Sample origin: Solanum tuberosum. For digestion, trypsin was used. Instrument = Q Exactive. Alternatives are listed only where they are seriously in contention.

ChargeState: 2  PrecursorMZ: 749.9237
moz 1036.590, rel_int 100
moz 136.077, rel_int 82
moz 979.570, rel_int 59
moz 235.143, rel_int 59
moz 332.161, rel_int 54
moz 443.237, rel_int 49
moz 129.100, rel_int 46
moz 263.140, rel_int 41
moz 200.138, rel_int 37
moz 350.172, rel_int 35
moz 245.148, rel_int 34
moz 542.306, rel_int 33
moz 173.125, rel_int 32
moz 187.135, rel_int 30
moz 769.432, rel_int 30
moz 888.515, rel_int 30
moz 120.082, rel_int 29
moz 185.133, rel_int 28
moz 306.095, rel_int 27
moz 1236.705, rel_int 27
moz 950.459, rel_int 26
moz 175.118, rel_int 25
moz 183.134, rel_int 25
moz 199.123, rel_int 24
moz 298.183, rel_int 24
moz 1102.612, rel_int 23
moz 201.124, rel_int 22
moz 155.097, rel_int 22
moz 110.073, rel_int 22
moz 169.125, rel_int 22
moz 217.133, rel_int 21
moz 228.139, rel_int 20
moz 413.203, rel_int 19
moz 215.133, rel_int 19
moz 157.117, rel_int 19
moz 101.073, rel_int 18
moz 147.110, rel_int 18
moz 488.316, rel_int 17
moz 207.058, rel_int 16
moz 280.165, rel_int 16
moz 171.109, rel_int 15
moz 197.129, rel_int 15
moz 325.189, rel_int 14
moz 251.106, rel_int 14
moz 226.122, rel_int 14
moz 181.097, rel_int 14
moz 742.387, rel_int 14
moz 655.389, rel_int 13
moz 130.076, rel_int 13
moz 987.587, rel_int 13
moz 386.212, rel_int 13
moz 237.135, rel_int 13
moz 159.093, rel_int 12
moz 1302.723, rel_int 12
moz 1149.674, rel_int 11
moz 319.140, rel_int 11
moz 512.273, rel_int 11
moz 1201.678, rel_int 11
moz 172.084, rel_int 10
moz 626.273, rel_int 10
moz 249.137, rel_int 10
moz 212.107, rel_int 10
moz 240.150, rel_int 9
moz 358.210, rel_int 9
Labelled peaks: y1 +R at 175.118; y4 +GPG at 386.212; y5 +G at 443.237; y6 +V at 542.306; y7 +L at 655.389; y8 +N at 769.432; y10 +PI at 979.570; y11 +G at 1036.590; y12 +I at 1149.674; y13 +S at 1236.705; b2 +VY at 263.140; b3 +S at 350.172; b3-H2O at 332.161; a2 at 235.143; int(SI) at 201.124; int(PIN) at 325.189; immonium Y at 136.077
First choice: VYSIGPINLVGGPGR
Chance of being right: 0.99
Mods: none
Theoretical neutral mass: 1497.8304 Da
Mass error: +1.7 ppm
Bond coverage: 10 of 14
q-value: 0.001
Order not fixed by the main ion series: V1-Y2, P6-I7, G12-G14
Another precursor seems to contribute: VPTVDVSVVDLTVR (2+, m/z 749.93): b2 at 197.129; y4 at 488.316; b5 at 512.273; y8 at 888.515; y9 at 987.587; y10 at 1102.612; y11 at 1201.678; y12 at 1302.723